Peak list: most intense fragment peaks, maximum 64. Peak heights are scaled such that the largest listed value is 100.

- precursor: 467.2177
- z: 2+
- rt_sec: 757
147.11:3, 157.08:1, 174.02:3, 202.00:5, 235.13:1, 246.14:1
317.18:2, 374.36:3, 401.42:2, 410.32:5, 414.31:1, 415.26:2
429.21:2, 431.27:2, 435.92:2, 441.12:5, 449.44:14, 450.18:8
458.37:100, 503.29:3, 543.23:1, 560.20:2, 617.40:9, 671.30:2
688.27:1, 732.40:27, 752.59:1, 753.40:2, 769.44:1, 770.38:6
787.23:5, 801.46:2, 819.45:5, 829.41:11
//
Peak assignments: y1 at 147.11; y3 at 374.36; y4 at 503.29; y5 at 617.40; y6 at 732.40; y7 at 819.45; y7++ at 410.32; b2 at 202.00; b5 at 560.20; b6 at 688.27; b7 at 787.23; b7-NH3 at 770.38; a2 at 174.02; prec-H2O++ at 458.37
Putative peptide: NSDNEQVK
Reliability: almost certain
Competing matches: nothing close
Modifications: none
Formula: C36H60N12O17
Intensity explained: 74%
From protein: Uncharacterized protein (NWMN_1526, A0A0H3KGW2)
Location: 16-23
Species: Staphylococcus aureus
Order not shown by the fragments: none

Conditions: The sample was sourced from Staphylococcus aureus subsp. aureus str. Newman. The digesting enzyme was trypsin. Fragmentation method: CID. MS2 resolution: low (0.5 m/z tolerance).